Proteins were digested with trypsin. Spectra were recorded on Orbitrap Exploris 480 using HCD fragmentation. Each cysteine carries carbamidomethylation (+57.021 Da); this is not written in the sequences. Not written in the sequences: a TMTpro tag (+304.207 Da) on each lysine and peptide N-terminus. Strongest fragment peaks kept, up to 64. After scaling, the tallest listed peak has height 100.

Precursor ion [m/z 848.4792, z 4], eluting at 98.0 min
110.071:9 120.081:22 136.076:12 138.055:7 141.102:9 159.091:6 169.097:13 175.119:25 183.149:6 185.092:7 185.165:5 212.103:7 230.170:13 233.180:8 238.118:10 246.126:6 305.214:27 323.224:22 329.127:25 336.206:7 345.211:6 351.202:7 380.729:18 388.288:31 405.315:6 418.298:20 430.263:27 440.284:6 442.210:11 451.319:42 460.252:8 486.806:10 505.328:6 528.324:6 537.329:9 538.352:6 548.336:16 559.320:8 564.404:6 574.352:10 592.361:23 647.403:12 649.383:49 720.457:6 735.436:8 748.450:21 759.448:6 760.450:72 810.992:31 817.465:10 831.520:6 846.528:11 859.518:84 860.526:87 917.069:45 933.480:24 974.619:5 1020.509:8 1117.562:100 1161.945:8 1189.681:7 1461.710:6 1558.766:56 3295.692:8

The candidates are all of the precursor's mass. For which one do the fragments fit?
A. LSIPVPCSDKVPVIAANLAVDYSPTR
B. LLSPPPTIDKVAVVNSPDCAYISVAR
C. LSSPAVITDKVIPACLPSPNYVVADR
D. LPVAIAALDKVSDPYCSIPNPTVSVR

Answer: C

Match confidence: very high, 99%
Peak labels: Y immonium 136.076 | PA-CO internal 141.102 | PA internal 169.097 | y1 175.119 | SP internal 185.092 | PN internal 212.103 | intact tag 305.214 | PAC internal 329.127 | b1 418.298 | IPAC internal 442.210 | y4 460.252 | b2 505.328 | DK internal 548.336 | y5 559.320 | b3-H2O 574.352 | b3 592.361 | DKV internal 647.403 | TDK internal 649.383 | TDKV internal 748.450 | b5 760.450 | b10^2 810.992 | a6 831.520 | b6 859.518 | b11^2 860.526 | b12^2 917.069 | y8 933.480 | y9 1020.509 | y10 1117.562 | y13 1461.710 | y14 1558.766